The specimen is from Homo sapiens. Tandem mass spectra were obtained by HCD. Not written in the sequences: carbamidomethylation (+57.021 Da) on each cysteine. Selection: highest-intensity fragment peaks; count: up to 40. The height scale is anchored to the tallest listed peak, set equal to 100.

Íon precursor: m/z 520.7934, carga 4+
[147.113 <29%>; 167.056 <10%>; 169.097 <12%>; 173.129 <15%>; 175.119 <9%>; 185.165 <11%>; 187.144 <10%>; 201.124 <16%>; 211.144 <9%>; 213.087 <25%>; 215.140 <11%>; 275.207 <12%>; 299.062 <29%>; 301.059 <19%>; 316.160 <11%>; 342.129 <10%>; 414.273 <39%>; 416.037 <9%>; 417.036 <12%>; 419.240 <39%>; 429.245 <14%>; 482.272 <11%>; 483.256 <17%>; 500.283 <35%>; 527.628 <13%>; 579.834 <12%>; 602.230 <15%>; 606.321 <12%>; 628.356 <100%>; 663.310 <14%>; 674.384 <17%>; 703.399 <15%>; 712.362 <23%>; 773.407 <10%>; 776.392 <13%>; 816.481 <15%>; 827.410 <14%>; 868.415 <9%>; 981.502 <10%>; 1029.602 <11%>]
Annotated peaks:
y(1): 147.113
y(2): 275.207
y(8): 1029.602
y(9)(2+): 579.834
y(10)(2+): 628.356
y(10)(3+): 419.240
y(13)(3+): 527.628
b(3): 316.160
b(4): 429.245
b(5): 500.283
b(7): 712.362
b(5)-H2O: 482.272
b(5)-NH3: 483.256
internal AP: 169.097
internal LP: 211.144
internal PD: 213.087
internal PED: 342.129
Proposed sequence: [Carbamyl]-SKGLAPDLPEDLYHLIKK (99%)
Formula: C95H154N24O28
Calculated mass: 2079.1364 Da
Error: +3.9 ppm
Matched intensity: 53%
Protein: Small ribosomal subunit protein uS15 (RPS13, P62277)
Protein's organism: Homo sapiens
Order not fixed by the main ion series: S1-G3, P6-D7, D11-I16